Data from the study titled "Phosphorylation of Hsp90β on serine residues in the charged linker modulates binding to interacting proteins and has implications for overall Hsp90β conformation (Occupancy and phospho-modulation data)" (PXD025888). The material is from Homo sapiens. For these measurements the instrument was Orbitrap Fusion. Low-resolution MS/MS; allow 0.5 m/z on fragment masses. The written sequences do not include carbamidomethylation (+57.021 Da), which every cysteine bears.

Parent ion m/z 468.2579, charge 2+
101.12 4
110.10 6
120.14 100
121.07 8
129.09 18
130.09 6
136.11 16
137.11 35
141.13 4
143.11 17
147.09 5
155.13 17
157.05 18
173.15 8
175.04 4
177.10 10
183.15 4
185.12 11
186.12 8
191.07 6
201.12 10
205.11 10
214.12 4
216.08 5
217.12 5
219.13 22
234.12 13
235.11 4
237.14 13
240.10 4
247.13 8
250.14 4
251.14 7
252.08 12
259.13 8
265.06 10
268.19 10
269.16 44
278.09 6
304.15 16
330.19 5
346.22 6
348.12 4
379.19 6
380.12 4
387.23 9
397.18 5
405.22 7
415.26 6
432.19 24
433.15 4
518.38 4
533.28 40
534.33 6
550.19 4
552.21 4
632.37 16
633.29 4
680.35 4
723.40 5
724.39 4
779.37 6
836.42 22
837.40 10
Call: VGFVTYNK[+8.0142] (99%)
PTMs: a heavy SILAC label on K8; Calculated mass: 934.5004 Da; Error: +0.9 ppm; Protein match: Protein transport protein Sec24C (SEC24C, P53992); Residues: 547-554; Observed mass: 934.501 Da
Identified fragments: 155.13 = y1 | 269.16 = y2 | 432.19 = y3 | 533.28 = y4 | 632.37 = y5 | 779.37 = y6 | 836.42 = y7 | 157.05 = b2 | 304.15 = b3 | 137.11 = y1-18 | 251.14 = y2-18 | 252.08 = y2-17 | 415.26 = y3-17 | 129.09 = a2 | 120.14 = Imm-F | 136.11 = Imm-Y | 433.15 = y3+i | 534.33 = y4+i | 633.29 = y5+i | 837.40 = y7+i